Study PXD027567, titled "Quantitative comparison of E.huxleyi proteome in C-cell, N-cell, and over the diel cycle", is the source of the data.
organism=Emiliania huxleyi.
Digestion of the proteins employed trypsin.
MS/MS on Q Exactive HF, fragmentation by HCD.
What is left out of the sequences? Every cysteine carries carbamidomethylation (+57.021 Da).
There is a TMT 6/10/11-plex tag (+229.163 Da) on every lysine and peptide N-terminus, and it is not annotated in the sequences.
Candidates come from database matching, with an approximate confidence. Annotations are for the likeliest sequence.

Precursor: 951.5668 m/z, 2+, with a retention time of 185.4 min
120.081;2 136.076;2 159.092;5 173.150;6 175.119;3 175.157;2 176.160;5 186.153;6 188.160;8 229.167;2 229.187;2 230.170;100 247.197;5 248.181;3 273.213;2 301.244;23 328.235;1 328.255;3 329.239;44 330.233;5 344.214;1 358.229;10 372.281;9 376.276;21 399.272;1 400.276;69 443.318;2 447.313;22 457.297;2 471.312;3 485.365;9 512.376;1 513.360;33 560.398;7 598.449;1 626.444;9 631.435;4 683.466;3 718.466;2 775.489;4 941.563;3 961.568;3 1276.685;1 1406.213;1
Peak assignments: 376.276: y1 +K | 447.313: y2 +A | 560.398: y3 +I | 631.435: y4 +A | 718.466: y5 +S | 775.489: y6 +G | 961.568: y7 +W | 1276.685: y11 | 329.239: b1 +V | 400.276: b2 +A | 513.360: b3 +I | 626.444: b4 +I | 683.466: b5 +G | 941.563: b8 +SGN | 301.244: a1 | 372.281: a2 | 485.365: a3 | 598.449: a4 | 159.092: imm(W) | 230.170: intact tag
Peptide matches:
1. VAIIGSGNWGSAIAK, almost certain
PTMs: only the fixed ones; Molecular formula: C81[13C]8H146N20[15N]2O23; Error: +2.6 ppm; Share of listed intensity explained: 82%; Residues the ladder does not order: S6-N8